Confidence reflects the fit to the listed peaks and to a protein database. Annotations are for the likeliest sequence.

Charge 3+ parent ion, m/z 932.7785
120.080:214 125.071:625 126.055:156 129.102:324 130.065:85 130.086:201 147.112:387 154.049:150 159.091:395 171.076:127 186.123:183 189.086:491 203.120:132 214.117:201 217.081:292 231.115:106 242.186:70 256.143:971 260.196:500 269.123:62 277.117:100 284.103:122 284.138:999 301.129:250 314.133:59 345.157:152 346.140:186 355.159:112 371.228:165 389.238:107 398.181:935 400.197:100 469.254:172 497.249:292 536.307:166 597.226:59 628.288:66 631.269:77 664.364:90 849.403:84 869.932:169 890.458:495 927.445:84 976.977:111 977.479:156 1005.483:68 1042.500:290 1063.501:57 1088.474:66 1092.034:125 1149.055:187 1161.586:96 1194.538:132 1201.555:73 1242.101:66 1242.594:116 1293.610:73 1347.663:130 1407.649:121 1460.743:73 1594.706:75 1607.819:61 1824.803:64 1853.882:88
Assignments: 147.11 y1, 260.20 y2, 389.24 y3, 536.31 y4, 664.36 y5, 890.46 y7, 1005.48 y8, 1161.59 y9, 1347.66 y10, 1460.74 y11, 1607.82 y12, 869.93 y13²⁺, 1853.88 y14, 927.45 y14²⁺, 976.98 y15²⁺, 1042.50 y16²⁺, 1092.03 y17²⁺, 1149.06 y18²⁺, 1242.10 y19²⁺, 217.08 b2, 314.13 b3, 129.10 y1-H2O, 130.09 y1-NH3, 242.19 y2-H2O, 371.23 y3-H2O, 597.23 b5-NH3, 189.09 a2, 345.16 int. NVM, 346.14 int. MVD, 355.16 int. PEQ, 398.18 int. PWN, 400.20 int. WNV, 497.25 int. PWNV, 628.29 int. PWNVM, 631.27 int. PEQFE, 120.08 imm(F), 159.09 imm(W), 977.48 y15²⁺ 13C, 1242.59 y19²⁺ 13C
Sequences that fit: {"SEPWNVMVDMFLWRDPEQFELK": "almost certain, 99%"}
Modified residues: none; Formula: C129H186N30O36S2; Calculated mass: 2795.3087 Da; Mass error: +1.8 ppm; Intensity explained: 60%; Bonds covered: 19 of 21; Protein's organism: Plasmodium falciparum; Measured neutral mass: 2795.314 Da; Order not fixed by the main ion series: S1-E2, P16-E17

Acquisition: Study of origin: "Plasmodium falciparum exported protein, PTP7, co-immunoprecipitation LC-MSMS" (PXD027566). Sampled organism(s): Plasmodium falciparum 3D7. The sample: material: infected red blood cells, mid-trophozoite stage; genotype: PTP7-GFP endogenous tag; treatment: GFP-Trap pull-down of PTP7-GFP; time: mid-trophozoite stage; medium: RPMI 1640 with human serum and AlbuMAX II, human red blood cells; extract: co-immunoprecipitation eluate (GFP-Trap). Enzyme used for proteolysis: trypsin. Instrument for these spectra: Q Exactive HF.